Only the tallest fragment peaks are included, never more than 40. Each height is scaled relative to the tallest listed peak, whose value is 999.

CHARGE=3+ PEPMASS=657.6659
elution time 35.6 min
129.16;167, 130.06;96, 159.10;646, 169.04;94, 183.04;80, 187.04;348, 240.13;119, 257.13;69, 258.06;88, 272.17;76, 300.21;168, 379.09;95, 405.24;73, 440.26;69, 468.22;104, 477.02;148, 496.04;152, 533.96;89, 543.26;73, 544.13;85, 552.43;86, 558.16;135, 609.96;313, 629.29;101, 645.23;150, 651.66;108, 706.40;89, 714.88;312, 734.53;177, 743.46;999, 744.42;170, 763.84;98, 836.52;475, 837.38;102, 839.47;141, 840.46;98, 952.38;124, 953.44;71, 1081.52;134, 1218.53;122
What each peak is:
645.23 y5
839.47 y7 +GH
952.38 y8 +L
1081.52 y9 +E
1218.53 y10 +H
609.96 y10++
714.88 y12++ +PI
743.46 y13++ +G
496.04 y13+++
836.52 y14++ +W
187.04 b2 +EG
300.21 b3 +L
543.26 b5 +WG
129.16 y1-H2O
257.13 y2-H2O
258.06 y2-NH3
734.53 y13-H2O++
169.04 b2-H2O
272.17 a3
468.22 b4-H2O or y8-NH3++
477.02 y8++ or y12+++
558.16 y14+++ or b10-H2O++
651.66 p-H2O+++
159.10 imm(W)
840.46 y7 13C
953.44 y8 13C
Peptide: EGLWGPIHELGHNQQQK [99%]
Modifications: none
Chemical formula: C87H131N27O26
Precursor error: +0.0 ppm
Bond coverage: 9 of 16
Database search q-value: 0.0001
Protein match: TRPM8 channel-associated factor homolog (LOC108711268, A0A1L8GZZ1)
Location: 734-750
Taxon: Xenopus laevis
Order taken from the database: E1-G2, P6-I7, G11-H12, N13-K17

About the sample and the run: organism=Xenopus laevis. Conditions of this sample: material: egg extract; extract: biotinylated H3.3 N-terminal tail peptide pull-down, streptavidin beads. Protein digestion was performed with trypsin. The measurements used Orbitrap Fusion as the mass spectrometer and HCD for fragmentation. Fragments were measured at unit resolution, so match them within 0.5 m/z.